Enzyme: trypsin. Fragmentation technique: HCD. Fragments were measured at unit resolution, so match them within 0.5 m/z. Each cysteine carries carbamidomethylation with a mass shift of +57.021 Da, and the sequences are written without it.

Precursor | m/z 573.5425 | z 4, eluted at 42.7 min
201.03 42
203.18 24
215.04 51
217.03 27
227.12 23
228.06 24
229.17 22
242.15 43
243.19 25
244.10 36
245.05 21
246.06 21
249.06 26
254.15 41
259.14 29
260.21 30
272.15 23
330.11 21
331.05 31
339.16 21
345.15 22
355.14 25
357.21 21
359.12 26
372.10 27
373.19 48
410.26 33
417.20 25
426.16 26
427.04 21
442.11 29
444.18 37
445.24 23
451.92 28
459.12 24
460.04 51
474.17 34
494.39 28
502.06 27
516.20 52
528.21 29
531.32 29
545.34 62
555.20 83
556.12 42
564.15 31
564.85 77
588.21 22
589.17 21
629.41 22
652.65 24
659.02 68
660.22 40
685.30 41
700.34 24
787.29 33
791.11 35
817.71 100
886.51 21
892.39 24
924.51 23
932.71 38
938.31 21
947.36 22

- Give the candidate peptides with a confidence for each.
  ADIQMVSENIEHHSAIVLER
How sure: 99%

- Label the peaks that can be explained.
  * 417.20 = y3
* 516.20 = y4
* 629.41 = y5
* 787.29 = y7
* 924.51 = y8
* 652.65 = y11++
* 817.71 = y14++
* 545.34 = y14+++
* 932.71 = y16++
* 555.20 = b15+++
* 938.31 = b17++
* 272.15 = a3

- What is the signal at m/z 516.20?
  The signal at m/z 516.20 is annotated y4: the last 4 residues (VLER), charge 1+.

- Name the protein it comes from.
  S-alkylcysteine N-acetyltransferase (snaA, O34350), residues 40 to 59.